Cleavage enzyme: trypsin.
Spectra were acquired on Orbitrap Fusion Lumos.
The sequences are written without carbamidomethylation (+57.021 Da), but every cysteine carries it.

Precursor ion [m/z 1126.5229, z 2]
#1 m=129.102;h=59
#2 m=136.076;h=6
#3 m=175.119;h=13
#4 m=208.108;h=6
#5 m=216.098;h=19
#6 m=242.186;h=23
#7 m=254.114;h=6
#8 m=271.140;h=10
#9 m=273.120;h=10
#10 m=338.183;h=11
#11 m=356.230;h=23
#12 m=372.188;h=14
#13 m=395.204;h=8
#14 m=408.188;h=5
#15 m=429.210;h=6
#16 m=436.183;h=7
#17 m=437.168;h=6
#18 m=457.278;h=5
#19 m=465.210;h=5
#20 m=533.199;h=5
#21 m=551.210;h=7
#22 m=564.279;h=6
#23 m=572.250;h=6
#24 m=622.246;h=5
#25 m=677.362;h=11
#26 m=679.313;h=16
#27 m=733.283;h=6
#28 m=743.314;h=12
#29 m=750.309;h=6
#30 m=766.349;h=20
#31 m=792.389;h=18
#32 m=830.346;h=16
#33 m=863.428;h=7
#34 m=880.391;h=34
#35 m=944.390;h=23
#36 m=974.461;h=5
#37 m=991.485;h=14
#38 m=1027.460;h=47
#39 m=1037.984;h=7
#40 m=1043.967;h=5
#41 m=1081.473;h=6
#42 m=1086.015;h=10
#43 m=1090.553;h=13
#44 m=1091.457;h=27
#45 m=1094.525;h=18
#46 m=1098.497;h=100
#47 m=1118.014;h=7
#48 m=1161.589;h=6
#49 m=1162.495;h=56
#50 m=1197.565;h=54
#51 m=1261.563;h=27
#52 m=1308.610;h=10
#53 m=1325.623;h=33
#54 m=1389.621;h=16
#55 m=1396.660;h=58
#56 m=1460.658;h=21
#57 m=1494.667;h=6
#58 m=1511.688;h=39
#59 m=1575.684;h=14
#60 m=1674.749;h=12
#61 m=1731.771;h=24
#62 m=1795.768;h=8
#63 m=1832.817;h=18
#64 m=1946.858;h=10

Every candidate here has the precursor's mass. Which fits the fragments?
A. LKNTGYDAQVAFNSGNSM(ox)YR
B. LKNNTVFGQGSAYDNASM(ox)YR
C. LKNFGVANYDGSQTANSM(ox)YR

Option: A; peptide: LKNTGYDAQVAFNSGNSM(ox)YR.

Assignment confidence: 0.99
Matched peaks: 136.076 immonium Y, 175.119 y1, 242.186 b2, 273.120 internal NTG, 338.183 y2, 356.230 b3, 436.183 internal NTGY, 437.168 internal TGYD, 457.278 b4, 572.250 y4, 677.362 b6, 679.313 y6-CH4SO, 743.314 y6, 766.349 y7-CH4SO, 792.389 b7, 830.346 y7, 863.428 b8, 880.391 y8-CH4SO, 944.390 y8, 974.461 b9-NH3, 991.485 b9, 1027.460 y9-CH4SO, 1090.553 b10, 1091.457 y9, 1094.525 precursor-CH4SO++, 1098.497 y10-CH4SO, 1118.014 precursor-NH3++, 1161.589 b11, 1162.495 y10, 1197.565 y11-CH4SO, 1261.563 y11, 1325.623 y12-CH4SO, 1389.621 y12, 1396.660 y13-CH4SO, 1460.658 y13, 1511.688 y14-CH4SO, 1575.684 y14, 1674.749 y15-CH4SO, 1731.771 y16-CH4SO, 1795.768 y16, 1832.817 y17-CH4SO, 1946.858 y18-CH4SO